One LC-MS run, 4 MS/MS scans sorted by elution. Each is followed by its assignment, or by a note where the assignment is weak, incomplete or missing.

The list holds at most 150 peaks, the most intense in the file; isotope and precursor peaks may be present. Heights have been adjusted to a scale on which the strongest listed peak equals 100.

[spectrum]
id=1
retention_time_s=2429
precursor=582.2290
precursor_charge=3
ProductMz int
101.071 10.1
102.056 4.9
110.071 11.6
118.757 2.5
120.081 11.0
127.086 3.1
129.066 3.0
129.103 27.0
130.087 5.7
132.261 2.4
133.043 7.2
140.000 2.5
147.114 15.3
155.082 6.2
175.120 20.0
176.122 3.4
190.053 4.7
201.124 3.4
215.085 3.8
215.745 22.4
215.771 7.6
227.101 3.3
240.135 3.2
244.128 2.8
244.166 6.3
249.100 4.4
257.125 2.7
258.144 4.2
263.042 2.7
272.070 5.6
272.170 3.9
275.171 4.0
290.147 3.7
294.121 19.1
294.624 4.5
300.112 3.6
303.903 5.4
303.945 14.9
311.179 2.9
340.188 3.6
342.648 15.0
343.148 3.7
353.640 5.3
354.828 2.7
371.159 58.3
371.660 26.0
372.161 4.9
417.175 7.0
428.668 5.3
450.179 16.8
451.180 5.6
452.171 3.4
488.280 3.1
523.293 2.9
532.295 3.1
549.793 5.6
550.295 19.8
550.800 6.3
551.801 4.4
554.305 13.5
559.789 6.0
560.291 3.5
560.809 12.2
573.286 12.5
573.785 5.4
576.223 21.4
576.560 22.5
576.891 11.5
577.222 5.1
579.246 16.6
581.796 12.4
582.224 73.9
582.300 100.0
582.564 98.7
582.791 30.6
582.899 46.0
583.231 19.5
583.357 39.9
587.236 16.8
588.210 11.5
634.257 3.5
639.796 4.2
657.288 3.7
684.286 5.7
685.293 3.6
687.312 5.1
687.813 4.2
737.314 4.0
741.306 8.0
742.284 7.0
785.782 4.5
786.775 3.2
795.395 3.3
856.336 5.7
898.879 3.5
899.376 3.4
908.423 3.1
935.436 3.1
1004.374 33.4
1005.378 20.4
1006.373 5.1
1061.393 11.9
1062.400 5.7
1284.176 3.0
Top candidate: C[+57.0215]Q[-17.0265]C[+57.0215]RPGFDGPHC[+57.0215]DR
Reliability: 90%
Share of listed intensity explained: 38% | Cleavages seen: 11 of 13 | Precursor neutral mass: 1743.665 Da
Explained peaks: immonium H (110.071); immonium F (120.081); int. PG-CO (127.086); a1 (133.043); int. PG (155.082); y1 (175.120); y1+i (176.122); b2 (272.070); y2 (290.147); y4²⁺ (294.121); y4²⁺+i (294.624); y5²⁺ (342.648); y5²⁺+i (343.148); y6²⁺ (371.159); y6²⁺+i (371.660); y6²⁺+2i (372.161); int. PGFD (417.175); y7²⁺ (428.668); y3 (450.179); y3+i (451.180); int. GPHC[+57.0215] (452.171); p-H2O³⁺ (576.223); p-H2O³⁺+i (576.560); p-H2O³⁺+2i (576.891); p-H2O³⁺+3i (577.222); y10²⁺ (579.246); y4 (587.236); b4 (588.210); y11²⁺ (657.288); y5 (684.286); y5+i (685.293); y12²⁺ (737.314); y6 (741.306); b6 (742.284); b13²⁺ (785.782); y7 (856.336); b8 (1004.374); b8+i (1005.378); b8+2i (1006.373); b9 (1061.393); b9+i (1062.400)

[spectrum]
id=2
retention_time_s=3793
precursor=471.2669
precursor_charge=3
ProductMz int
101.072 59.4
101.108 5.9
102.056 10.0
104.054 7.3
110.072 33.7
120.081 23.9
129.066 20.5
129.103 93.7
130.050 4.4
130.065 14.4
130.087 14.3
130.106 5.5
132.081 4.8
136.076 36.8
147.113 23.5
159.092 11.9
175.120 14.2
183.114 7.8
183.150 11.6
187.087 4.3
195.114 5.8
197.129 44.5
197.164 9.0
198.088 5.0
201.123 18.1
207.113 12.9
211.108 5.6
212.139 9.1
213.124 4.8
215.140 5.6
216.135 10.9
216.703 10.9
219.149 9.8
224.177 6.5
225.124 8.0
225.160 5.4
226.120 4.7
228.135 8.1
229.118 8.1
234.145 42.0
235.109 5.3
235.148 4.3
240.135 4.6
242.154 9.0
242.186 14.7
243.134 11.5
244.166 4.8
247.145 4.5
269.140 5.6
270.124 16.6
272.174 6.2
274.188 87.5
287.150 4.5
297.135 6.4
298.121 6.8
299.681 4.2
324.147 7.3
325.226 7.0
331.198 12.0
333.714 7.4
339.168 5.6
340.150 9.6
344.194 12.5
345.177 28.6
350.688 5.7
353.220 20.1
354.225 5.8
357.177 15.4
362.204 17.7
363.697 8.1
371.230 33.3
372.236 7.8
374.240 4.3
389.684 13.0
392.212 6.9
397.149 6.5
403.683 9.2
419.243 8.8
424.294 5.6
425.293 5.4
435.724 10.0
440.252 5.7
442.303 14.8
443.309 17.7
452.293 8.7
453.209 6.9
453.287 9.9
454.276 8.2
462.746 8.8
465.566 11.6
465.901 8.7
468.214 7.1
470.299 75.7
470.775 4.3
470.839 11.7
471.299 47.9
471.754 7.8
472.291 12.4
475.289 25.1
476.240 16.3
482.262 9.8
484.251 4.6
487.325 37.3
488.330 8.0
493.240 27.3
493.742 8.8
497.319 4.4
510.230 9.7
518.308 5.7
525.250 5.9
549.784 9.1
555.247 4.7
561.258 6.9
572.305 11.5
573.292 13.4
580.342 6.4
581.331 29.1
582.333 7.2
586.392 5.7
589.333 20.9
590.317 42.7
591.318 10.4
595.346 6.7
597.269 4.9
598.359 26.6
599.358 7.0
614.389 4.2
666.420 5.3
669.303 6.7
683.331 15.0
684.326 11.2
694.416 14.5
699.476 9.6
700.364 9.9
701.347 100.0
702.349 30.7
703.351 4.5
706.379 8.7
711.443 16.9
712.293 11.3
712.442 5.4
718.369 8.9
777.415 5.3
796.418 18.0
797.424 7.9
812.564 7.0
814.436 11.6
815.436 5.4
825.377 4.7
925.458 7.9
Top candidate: KLEVQLQ[-17.0265]DLQSK
Reliability: 75%
Precursor neutral mass: 1410.779 Da
Explained peaks: immonium Q (101.072); a1 (101.108); immonium E (102.056); y1-H2O (129.103); y1-NH3 (130.087); y1 (147.113); y2-H2O (216.135); b2-H2O (224.177); b2-NH3 (225.160); y2 (234.145); y2+i (235.148); b2 (242.186); y5-NH3²⁺ (287.150); b5²⁺ (299.681); int. EVQ-H2O (339.168); int. LQ[-17.0265]D (340.150); y3-H2O (344.194); y3-NH3 (345.177); b3-H2O (353.220); b3-H2O+i (354.225); int. EVQ (357.177); y3 (362.204); b3 (371.230); b3+i (372.236); b4-H2O (452.293); y8-H2O²⁺ (462.746); int. QLQ[-17.0265]D (468.214); y4 (475.289); y5-H2O (572.305); y5-NH3 (573.292); b5-H2O (580.342); b5-NH3 (581.331); b5-NH3+i (582.333); y5 (590.317); y5+i (591.318); b5 (598.359); b5+i (599.358); y6-H2O (683.331); y6-NH3 (684.326); b6-NH3 (694.416); y6 (701.347); y6+i (702.349); y6+2i (703.351); b6 (711.443); b6+i (712.442); y7-H2O (796.418); y7-H2O+i (797.424); y7 (814.436); y7+i (815.436); y8-NH3 (925.458)

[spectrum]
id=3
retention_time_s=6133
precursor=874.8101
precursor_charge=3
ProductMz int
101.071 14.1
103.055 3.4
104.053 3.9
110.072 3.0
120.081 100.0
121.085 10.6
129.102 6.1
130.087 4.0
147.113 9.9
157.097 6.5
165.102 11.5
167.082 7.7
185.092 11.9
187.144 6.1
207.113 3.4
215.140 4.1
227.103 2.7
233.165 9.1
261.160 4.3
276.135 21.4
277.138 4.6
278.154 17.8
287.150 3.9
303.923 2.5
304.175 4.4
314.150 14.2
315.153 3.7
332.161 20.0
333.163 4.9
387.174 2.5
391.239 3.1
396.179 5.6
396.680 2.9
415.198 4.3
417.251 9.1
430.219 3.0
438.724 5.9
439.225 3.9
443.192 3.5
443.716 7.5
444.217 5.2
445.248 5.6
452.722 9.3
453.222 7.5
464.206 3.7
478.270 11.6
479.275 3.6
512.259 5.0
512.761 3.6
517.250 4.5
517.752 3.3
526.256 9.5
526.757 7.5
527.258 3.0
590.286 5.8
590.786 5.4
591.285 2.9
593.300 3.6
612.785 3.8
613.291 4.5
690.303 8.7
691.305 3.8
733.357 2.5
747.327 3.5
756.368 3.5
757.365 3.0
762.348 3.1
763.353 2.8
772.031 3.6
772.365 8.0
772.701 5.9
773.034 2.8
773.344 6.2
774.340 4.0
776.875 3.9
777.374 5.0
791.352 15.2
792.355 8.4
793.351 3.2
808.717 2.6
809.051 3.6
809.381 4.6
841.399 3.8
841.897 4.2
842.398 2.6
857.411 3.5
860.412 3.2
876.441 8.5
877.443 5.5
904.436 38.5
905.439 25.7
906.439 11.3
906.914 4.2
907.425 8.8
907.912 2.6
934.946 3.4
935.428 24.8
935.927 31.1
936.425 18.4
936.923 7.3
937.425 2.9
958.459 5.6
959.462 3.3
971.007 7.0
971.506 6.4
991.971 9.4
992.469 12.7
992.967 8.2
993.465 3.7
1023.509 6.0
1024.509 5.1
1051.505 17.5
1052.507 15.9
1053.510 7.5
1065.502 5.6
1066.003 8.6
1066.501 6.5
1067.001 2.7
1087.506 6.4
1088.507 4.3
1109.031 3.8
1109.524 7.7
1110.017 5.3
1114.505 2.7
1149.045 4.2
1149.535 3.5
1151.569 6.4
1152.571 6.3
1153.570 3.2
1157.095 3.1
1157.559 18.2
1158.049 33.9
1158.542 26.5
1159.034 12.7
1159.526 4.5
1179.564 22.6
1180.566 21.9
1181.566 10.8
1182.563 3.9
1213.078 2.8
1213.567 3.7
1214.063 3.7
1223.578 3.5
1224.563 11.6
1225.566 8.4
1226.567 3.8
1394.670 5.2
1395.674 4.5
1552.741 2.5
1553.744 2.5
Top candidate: no reliable match
Precursor neutral mass: 2621.408 Da

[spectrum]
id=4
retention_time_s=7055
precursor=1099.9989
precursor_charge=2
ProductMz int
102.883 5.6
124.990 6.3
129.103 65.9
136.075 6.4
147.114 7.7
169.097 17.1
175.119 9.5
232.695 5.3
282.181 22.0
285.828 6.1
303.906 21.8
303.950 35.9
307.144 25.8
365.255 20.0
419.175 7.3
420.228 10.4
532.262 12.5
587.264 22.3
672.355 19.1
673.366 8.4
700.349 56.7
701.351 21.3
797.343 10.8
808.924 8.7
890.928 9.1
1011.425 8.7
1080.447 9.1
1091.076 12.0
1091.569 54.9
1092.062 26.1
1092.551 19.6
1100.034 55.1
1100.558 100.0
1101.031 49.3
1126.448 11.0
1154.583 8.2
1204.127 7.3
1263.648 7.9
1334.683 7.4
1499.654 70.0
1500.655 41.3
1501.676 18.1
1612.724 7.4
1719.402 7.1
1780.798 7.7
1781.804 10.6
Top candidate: C[+39.9949]FKPALPYLDVDMMDIC[+57.0215]K
Reliability: 70%
Precursor neutral mass: 2197.983 Da
Explained peaks: y1-H2O (129.103); immonium Y (136.075); y1 (147.114); int. PA (169.097); int. PAL (282.181); y2 (307.144); b3 (419.175); y3 (420.228); b5 (587.264); a6 (672.355); b6 (700.349); b6+i (701.351); y6 (797.343); y15²⁺ (890.928); y8 (1011.425); y9 (1126.448); y12 (1499.654); y12+i (1500.655); y13 (1612.724); y15 (1780.798); y15+i (1781.804)

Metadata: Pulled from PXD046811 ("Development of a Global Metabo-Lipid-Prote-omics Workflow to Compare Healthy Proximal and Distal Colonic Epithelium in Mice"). Taxon: Mus musculus. Sample details: genotype: wild type; health: healthy. Digestion was done with trypsin. MS2 spectra: HCD, acquired on Q Exactive HF-X.